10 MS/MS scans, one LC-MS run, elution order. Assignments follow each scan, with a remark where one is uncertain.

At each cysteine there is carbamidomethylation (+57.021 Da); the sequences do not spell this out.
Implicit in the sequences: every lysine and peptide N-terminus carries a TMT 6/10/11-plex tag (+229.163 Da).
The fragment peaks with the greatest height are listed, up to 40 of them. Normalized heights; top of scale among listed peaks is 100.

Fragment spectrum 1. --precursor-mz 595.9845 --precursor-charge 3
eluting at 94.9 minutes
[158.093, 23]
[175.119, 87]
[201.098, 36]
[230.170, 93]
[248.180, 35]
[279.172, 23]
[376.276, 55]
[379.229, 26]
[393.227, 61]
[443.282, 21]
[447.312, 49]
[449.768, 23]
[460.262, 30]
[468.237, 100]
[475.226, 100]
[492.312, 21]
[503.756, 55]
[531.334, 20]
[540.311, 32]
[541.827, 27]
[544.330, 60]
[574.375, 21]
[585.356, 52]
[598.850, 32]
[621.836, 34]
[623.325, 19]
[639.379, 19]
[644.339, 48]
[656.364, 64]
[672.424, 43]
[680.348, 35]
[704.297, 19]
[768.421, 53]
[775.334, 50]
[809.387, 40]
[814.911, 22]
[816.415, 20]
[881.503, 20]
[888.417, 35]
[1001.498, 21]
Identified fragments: 175.119 is y(1), 475.226 is y(4), 704.297 is y(6), 775.334 is y(7), 888.417 is y(8), 1001.498 is y(9), 279.172 is b(3)^2, 393.227 is b(5)^2, 449.768 is b(6)^2, 541.827 is b(8)^2, 598.850 is b(9)^2, 656.364 is b(10)^2, 158.093 is y(1)-NH3, 540.311 is b(3)-NH3, 639.379 is b(4)-NH3, 768.421 is b(5)-NH3, 881.503 is b(6)-NH3, 230.170 is tag ion
Leading candidate: NGRVEIIANDQGN(deam)R [moderate]; alternatively NGRVEIIANDQ(deam)GNR [very low]
These differ only in where the modification sits.
Source protein: Endoplasmic reticulum chaperone BiP (HSPA5, P11021)
Measured neutral mass: 1784.932 Da

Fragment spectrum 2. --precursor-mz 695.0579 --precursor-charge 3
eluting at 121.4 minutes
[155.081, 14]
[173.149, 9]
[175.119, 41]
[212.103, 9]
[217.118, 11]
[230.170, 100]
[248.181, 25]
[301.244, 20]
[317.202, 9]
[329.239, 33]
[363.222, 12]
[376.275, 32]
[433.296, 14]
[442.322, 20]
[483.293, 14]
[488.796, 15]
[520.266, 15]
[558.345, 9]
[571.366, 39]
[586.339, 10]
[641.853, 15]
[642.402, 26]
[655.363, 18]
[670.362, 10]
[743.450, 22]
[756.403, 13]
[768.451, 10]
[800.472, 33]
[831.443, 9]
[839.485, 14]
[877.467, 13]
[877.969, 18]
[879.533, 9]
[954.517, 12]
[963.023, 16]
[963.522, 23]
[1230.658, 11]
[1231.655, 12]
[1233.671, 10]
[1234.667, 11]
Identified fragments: 175.119 is y(1), 558.345 is y(4), 641.853 is y(12)^2, 670.362 is y(13)^2, 756.403 is y(15)^2, 877.467 is y(17)^2, 329.239 is b(1), 442.322 is b(2), 571.366 is b(3), 642.402 is b(4), 743.450 is b(5), 800.472 is b(6), 655.363 is y(5)-NH3, 768.451 is y(6)-NH3, 839.485 is y(7)-NH3, 301.244 is a(1), 155.081 is int. GP, 212.103 is int. GPG, 230.170 is tag ion, 877.969 is y(17)^2+i
Leading candidate: VLEATGPGGSQAINNLRR as its M+1 isotope [high]
Mods: only the fixed ones
Source protein: Centrosomal protein of 131 kDa (CEP131, Q9UPN4)
Measured neutral mass: 2082.152 Da (M+1 peak)
Order not shown by the fragments: P7-N14, N15-R17

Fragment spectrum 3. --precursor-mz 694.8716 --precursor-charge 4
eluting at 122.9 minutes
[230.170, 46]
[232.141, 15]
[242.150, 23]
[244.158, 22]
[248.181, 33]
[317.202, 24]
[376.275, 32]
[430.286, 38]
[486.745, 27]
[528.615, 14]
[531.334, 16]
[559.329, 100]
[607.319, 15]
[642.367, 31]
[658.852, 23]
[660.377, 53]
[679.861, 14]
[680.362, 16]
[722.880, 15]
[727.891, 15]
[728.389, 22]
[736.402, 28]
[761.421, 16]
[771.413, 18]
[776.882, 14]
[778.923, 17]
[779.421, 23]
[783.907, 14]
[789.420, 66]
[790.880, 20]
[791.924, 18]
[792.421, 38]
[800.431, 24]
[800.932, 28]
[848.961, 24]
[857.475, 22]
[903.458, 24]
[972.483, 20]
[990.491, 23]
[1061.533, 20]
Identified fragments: 232.141 is y(2), 244.158 is y(4)^2, 679.861 is y(11)^2, 736.402 is y(12)^2, 800.431 is y(13)^2, 317.202 is b(1), 430.286 is b(2), 559.329 is b(3), 660.377 is b(4), 789.420 is b(5), 903.458 is b(6), 990.491 is b(7), 1061.533 is b(8), 607.319 is y(10)-NH3^2, 727.891 is y(12)-NH3^2, 791.924 is y(13)-NH3^2, 642.367 is b(4)-H2O, 771.413 is b(5)-H2O, 972.483 is b(7)-H2O, 531.334 is a(3), 761.421 is a(5), 242.150 is int. LQ, 230.170 is tag ion, 680.362 is y(11)^2+i, 728.389 is y(12)-NH3^2+i, 792.421 is y(13)-NH3^2+i, 800.932 is y(13)^2+i
Leading candidate: SLETENSALQLQVTEREEVRGR as its M+3 isotope [high]
Mods: only the fixed ones
Source protein: Lamin-B1 (LMNB1, P20700)
Measured neutral mass: 2775.457 Da (M+3 peak)
Order not shown by the fragments: Q12-E18, V19-R20, G21-R22

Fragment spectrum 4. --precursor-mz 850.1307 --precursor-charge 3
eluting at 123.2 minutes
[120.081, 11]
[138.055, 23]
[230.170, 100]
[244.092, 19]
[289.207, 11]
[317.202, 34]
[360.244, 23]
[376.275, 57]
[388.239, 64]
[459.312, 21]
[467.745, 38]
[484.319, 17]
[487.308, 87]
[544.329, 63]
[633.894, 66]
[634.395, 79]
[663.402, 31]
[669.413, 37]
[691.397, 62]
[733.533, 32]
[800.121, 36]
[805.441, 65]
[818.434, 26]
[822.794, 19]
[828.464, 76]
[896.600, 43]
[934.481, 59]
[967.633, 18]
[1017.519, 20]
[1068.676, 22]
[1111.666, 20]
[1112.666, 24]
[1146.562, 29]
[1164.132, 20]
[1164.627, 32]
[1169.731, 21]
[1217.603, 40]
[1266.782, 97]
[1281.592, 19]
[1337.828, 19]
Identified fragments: 376.275 is y(1), 733.533 is y(2), 896.600 is y(3), 967.633 is y(4), 484.319 is y(4)^2, 1068.676 is y(5), 1169.731 is y(6), 1266.782 is y(7), 633.894 is y(7)^2, 1337.828 is y(8), 669.413 is y(8)^2, 317.202 is b(1), 388.239 is b(2), 487.308 is b(3), 544.329 is b(4), 691.397 is b(5), 805.441 is b(6), 934.481 is b(7), 1281.592 is b(10), 1017.519 is b(8)-CH4SO, 1146.562 is b(9)-CH4SO, 1217.603 is b(10)-CH4SO, 289.207 is a(1), 360.244 is a(2), 459.312 is a(3), 663.402 is a(5), 828.464 is prec-CH4SO^3, 244.092 is int. NE, 120.081 is imm F, 230.170 is tag ion, 634.395 is y(7)^2+i
Leading candidate: SAVGFNEM(ox)EAPTTAYKK as its M+1 isotope [very high]
Mods: oxidation on M8
Source protein: Hematopoietic lineage cell-specific protein (HCLS1, P14317)
Measured neutral mass: 2547.370 Da (M+1 peak)
Order not shown by the fragments: M8-E9

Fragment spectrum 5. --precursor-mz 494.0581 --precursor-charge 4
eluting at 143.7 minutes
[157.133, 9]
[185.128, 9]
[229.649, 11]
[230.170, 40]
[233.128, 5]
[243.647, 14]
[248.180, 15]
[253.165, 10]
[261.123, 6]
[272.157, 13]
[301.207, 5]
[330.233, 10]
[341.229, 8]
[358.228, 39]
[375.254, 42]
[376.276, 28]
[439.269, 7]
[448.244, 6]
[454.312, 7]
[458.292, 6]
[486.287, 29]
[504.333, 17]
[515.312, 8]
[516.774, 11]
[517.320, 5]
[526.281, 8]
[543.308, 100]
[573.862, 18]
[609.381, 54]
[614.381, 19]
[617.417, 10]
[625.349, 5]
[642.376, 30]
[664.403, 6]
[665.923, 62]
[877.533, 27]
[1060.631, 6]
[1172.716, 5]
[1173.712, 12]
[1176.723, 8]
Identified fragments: 376.276 is y(1), 504.333 is y(2), 617.417 is y(3), 877.533 is y(5), 439.269 is y(5)^2, 517.320 is y(6)^2, 573.862 is y(7)^2, 609.381 is y(8)^2, 665.923 is y(9)^2, 358.228 is b(1), 486.287 is b(2), 543.308 is b(3), 642.376 is b(4), 526.281 is b(3)-NH3, 625.349 is b(4)-NH3, 330.233 is a(1), 458.292 is a(2), 515.312 is a(3), 614.381 is a(4), 157.133 is int. LA-CO, 185.128 is int. LA, 233.128 is int. PY-CO, 261.123 is int. PY, 341.229 is int. ALR, 454.312 is int. LALR, 230.170 is tag ion
Leading candidate: QQGVLALRPYLQK as its M+1 isotope [very high]
Mods: only the fixed ones
Source protein: Methionine--tRNA ligase, cytoplasmic (MARS1, P56192)
Measured neutral mass: 1972.203 Da (M+1 peak)
Order not shown by the fragments: P9-Y10

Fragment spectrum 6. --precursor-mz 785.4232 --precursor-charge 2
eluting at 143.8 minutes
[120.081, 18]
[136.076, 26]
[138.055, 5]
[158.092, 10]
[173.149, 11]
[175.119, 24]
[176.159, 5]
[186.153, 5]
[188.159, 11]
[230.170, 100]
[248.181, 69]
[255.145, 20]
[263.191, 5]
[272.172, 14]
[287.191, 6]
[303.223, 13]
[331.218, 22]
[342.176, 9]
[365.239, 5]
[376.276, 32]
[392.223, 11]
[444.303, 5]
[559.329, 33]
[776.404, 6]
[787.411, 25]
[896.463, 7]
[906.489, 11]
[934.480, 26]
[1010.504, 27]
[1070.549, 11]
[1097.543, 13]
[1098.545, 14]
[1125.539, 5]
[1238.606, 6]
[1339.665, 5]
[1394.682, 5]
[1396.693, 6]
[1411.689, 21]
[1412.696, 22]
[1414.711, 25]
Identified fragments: 175.119 is y(1), 272.172 is y(2), 896.463 is y(8), 1010.504 is y(9), 1125.539 is y(10), 1238.606 is y(11), 331.218 is b(1), 444.303 is b(2), 559.329 is b(3), 787.411 is b(6), 934.480 is b(7), 1097.543 is b(8), 158.092 is y(1)-NH3, 255.145 is y(2)-NH3, 342.176 is y(3)-NH3, 303.223 is a(1), 906.489 is a(7), 776.404 is prec-NH3^2, 120.081 is imm F, 136.076 is imm Y, 230.170 is tag ion, 1098.545 is b(8)+i
Leading candidate: TLDNGGFYISPR as its M+1 isotope [high]
Mods: only the fixed ones
Source protein: Tyrosine-protein kinase HCK (HCK, P08631)
Measured neutral mass: 1568.832 Da (M+1 peak)
Order not shown by the fragments: I9-S10

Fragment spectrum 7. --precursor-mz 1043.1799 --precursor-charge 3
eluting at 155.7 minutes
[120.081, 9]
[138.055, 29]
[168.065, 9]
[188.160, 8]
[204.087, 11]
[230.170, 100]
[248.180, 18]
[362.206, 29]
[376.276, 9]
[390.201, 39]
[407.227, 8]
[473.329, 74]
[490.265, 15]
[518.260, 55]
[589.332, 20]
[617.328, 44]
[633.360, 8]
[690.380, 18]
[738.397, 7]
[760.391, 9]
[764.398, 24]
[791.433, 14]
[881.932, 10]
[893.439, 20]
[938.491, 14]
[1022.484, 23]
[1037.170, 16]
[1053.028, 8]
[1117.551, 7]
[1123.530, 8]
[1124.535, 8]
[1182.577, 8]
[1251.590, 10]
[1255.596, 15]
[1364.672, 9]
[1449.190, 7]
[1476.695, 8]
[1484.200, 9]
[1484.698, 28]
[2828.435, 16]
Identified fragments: 376.276 is y(1), 473.329 is y(2), 633.360 is y(3), 690.380 is y(4), 791.433 is y(5), 938.491 is y(6), 881.932 is y(13)^2, 1053.028 is y(16)^2, 1117.551 is y(17)^2, 1255.596 is y(19)^2, 390.201 is b(1), 518.260 is b(2), 617.328 is b(3), 764.398 is b(4), 893.439 is b(5), 1022.484 is b(6), 1123.530 is b(7), 1251.590 is b(8), 1364.672 is b(9), 1182.577 is y(8)-H2O, 362.206 is a(1), 490.265 is a(2), 589.332 is a(3), 1037.170 is prec-NH3^3, 120.081 is imm F, 230.170 is tag ion, 1124.535 is b(7)+i
Leading candidate: CQVFEETQIGGERYN(deam)FFTGCPK as its M+1 isotope [moderate]; alternatively CQVFEETQIGGERYNFFTGCPK as its M+2 isotope [very low]
Deamidation and a 13C precursor both add about 1 Da.
Source protein: T-complex protein 1 subunit eta (CCT7, Q99832)
Measured neutral mass: 3126.518 Da (M+1 peak)

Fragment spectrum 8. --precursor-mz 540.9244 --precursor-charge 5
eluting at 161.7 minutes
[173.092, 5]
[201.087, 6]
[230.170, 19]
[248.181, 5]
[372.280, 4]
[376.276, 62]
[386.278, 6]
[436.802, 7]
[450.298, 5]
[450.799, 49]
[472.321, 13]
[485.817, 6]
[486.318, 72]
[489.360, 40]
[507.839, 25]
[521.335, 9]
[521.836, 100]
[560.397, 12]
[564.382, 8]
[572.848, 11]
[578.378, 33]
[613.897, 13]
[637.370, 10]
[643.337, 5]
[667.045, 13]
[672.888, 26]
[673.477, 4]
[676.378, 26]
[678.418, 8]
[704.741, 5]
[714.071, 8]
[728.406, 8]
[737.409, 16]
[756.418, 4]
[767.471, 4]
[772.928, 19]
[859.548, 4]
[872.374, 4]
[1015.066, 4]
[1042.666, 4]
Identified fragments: 376.276 is y(1), 489.360 is y(2), 560.397 is y(3), 673.477 is y(4), 859.548 is y(6), 572.848 is y(8)^2, 637.370 is y(9)^2, 672.888 is y(10)^2, 737.409 is y(11)^2, 772.928 is y(12)^2, 386.278 is b(3)^2, 450.799 is b(4)^2, 486.318 is b(5)^2, 1042.666 is b(6), 521.836 is b(6)^2, 578.378 is b(7)^2, 613.897 is b(8)^2, 678.418 is b(9)^2, 676.378 is b(15)^3, 714.071 is b(16)^3, 728.406 is y(11)-H2O^2, 173.092 is int. EA-CO, 201.087 is int. EA, 230.170 is tag ion
Leading candidate: AKLEAAIAEAEERGELALK as its M+1 isotope [very high]
Mods: only the fixed ones
Source protein: Keratin, type II cytoskeletal 7 (KRT7, P08729)
Measured neutral mass: 2699.586 Da (M+1 peak)
Order not shown by the fragments: A1-L3, E12-R13, G14-E15

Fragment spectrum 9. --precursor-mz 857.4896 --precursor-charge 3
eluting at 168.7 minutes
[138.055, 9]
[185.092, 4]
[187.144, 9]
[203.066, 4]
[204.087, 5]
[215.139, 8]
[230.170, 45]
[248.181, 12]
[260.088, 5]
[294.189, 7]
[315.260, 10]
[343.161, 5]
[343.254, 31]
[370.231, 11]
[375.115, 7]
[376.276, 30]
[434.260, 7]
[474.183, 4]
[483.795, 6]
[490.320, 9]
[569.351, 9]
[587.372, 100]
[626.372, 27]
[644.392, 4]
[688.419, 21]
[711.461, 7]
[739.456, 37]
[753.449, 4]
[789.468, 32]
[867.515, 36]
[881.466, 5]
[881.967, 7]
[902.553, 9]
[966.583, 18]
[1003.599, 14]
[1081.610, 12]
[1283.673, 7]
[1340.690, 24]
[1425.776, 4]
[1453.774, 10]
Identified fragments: 376.276 is y(1), 490.320 is y(2), 587.372 is y(3), 294.189 is y(3)^2, 688.419 is y(4), 789.468 is y(5), 902.553 is y(6), 1003.599 is y(7), 343.254 is b(1), 569.351 is b(3), 626.372 is b(4), 739.456 is b(5), 867.515 is b(6), 966.583 is b(7), 1081.610 is b(8), 1283.673 is b(10), 1340.690 is b(11), 1453.774 is b(12), 315.260 is a(1), 711.461 is a(5), 1425.776 is a(12), 187.144 is int. IT-CO, 203.066 is int. DS, 215.139 is int. IT, 260.088 is int. SDG, 343.161 is int. QVD, 375.115 is int. DSDG, 230.170 is tag ion
Leading candidate: IPEGIQVDSDGLITITTPNK as its M+1 isotope [very high]
Mods: only the fixed ones
Source protein: Elongation factor-like GTPase 1 (EFL1, Q7Z2Z2)
Measured neutral mass: 2569.447 Da (M+1 peak)
Order not shown by the fragments: P2-E3, S9-D10

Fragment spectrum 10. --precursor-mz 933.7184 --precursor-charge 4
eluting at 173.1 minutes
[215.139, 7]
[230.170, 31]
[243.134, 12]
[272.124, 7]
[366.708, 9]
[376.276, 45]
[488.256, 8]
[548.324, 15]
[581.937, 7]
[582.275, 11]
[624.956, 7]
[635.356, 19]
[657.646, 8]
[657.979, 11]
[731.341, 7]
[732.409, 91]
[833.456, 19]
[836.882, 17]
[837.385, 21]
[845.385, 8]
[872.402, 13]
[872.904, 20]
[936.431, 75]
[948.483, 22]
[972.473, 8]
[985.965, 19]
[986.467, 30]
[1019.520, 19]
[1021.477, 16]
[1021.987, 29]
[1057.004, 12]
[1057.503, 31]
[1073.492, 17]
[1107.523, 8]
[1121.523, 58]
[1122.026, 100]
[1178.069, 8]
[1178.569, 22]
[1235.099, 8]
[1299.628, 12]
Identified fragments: 376.276 is y(1), 548.324 is y(3), 635.356 is y(4), 732.409 is y(5), 366.708 is y(5)^2, 833.456 is y(6), 948.483 is y(7), 1019.520 is y(8), 488.256 is b(2), 731.341 is b(5), 845.385 is b(6), 1073.492 is b(8), 836.882 is b(13)^2, 872.402 is b(14)^2, 936.431 is b(15)^2, 985.965 is b(16)^2, 1021.477 is b(17)^2, 1057.004 is b(18)^2, 1121.523 is b(19)^2, 1178.069 is b(20)^2, 215.139 is int. EI-CO, 243.134 is int. EI, 272.124 is int. AAE, 230.170 is tag ion, 837.385 is b(13)^2+i, 872.904 is b(14)^2+i, 986.467 is b(16)^2+i, 1021.987 is b(17)^2+i, 1057.503 is b(18)^2+i, 1122.026 is b(19)^2+i, 1178.569 is b(20)^2+i
Leading candidate: EEGGENLDQAREDAQVAAEILEIADTPSGDK as its M+3 isotope [very high]
Mods: only the fixed ones
Source protein: Annexin A6 (ANXA6, P08133)
Measured neutral mass: 3730.844 Da (M+3 peak)
Order not shown by the fragments: E1-E2, G3-E5, L7-D8, Q9-D13, L21-I23, G29-D30

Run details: Material from Homo sapiens was analysed. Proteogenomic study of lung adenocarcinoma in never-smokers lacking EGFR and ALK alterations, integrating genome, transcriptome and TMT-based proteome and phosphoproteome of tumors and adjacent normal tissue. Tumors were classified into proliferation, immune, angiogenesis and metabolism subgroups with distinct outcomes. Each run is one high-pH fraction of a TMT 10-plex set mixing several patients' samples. Experimental condition: material: lung tissue; clinical group: never-smoker lung adenocarcinoma without EGFR or ALK alteration; extract: tryptic peptides, high-pH reversed-phase fraction, global proteome; fraction: 23. Protease used: trypsin. MS instrument: Q Exactive | fragmentation: HCD.